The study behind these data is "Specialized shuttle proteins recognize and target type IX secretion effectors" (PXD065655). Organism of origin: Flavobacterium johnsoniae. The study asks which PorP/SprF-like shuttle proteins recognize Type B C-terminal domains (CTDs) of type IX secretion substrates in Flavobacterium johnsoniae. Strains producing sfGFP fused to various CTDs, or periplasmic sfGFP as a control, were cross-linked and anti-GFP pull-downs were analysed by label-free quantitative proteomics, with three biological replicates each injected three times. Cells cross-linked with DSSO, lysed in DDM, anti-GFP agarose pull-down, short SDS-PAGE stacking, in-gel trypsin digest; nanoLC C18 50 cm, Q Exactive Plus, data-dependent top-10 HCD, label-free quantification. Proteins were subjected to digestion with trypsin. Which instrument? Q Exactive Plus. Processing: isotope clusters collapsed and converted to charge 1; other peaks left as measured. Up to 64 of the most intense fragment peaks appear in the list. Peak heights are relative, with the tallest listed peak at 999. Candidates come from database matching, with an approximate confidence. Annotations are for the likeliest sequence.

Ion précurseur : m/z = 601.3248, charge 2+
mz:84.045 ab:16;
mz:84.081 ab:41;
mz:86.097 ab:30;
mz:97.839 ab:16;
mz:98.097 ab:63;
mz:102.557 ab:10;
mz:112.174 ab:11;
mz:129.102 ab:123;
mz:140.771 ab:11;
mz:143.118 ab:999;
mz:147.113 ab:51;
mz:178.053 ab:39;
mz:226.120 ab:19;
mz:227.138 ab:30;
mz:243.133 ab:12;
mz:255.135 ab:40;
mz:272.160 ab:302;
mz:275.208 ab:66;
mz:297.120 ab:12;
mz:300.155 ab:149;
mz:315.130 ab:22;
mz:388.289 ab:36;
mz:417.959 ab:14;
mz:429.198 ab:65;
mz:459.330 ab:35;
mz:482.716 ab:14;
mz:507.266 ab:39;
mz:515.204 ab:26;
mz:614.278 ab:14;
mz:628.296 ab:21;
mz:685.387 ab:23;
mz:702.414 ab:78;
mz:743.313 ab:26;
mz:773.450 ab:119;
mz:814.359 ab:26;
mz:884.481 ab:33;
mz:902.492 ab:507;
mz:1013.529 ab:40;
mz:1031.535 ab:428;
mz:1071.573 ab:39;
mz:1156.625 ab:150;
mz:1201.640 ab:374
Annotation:
84.045: imm E-H2O
84.081: imm K-NH3
86.097: imm L/I
129.102: y_1-H2O
143.118: a_1
147.113: y_1
272.160: a_2
275.208: y_2
297.120: EAN-H2O internal
300.155: b_2
315.130: EAN internal
388.289: y_3
429.198: b_3
459.330: y_4
507.266: y_9-H2O^2
614.278: b_5
685.387: y_6-NH3
702.414: y_6
743.313: b_6
773.450: y_7
814.359: b_7
884.481: y_8-H2O
902.492: y_8
1013.529: y_9-H2O
1031.535: y_9
1201.640: prec
Proposed sequence: [Carbamidomethyl]-IEEANEALKK (prob. 0.80)
Neutral mass: 1200.635 Da